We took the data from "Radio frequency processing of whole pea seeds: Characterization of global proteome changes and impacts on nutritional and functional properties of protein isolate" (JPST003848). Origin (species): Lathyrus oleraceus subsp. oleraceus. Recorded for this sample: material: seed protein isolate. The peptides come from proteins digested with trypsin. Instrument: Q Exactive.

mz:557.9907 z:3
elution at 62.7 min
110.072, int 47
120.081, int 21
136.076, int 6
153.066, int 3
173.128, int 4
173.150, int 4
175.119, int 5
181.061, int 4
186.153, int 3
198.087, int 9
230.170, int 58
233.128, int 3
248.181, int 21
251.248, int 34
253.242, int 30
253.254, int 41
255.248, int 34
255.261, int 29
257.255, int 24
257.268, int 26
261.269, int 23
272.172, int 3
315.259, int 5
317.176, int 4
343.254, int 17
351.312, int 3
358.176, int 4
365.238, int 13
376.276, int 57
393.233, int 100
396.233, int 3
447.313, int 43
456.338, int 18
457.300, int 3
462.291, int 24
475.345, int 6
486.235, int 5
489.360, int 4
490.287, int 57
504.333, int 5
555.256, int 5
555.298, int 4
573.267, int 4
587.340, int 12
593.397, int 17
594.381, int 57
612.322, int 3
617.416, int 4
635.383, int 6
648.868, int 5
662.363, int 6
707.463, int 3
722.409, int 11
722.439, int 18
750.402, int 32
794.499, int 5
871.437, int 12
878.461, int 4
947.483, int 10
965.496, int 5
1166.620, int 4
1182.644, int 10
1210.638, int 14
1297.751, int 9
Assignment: [+229.1629]-YPPYQSIFAK[+229.1629]
Estimated confidence: 99%
Modifications: a TMT 6/10/11-plex tag on the N-terminus and a TMT 6/10/11-plex tag on K10 | Formula: C76[13C]8H124N14[15N]2O19 | Calculated monoisotopic mass: 1670.9438 Da | Bonds covered: 9 of 9 | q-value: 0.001 | Protein's organism: Pisum sativum | Precursor neutral mass: 1670.950 Da
Assigned peaks: 376.28 = y1 | 447.31 = y2 | 594.38 = y3 | 707.46 = y4 | 794.50 = y5 | 393.23 = b1 | 490.29 = b2 | 587.34 = b3 | 750.40 = b4 | 878.46 = b5 | 965.50 = b6 | 947.48 = b6-H2O | 365.24 = a1 | 462.29 = a2 | 722.41 = a4 | 358.18 = internal-PPY | 486.24 = internal-PPYQ | 573.27 = internal-PPYQS | 120.08 = F immonium | 136.08 = Y immonium | 230.17 = whole tag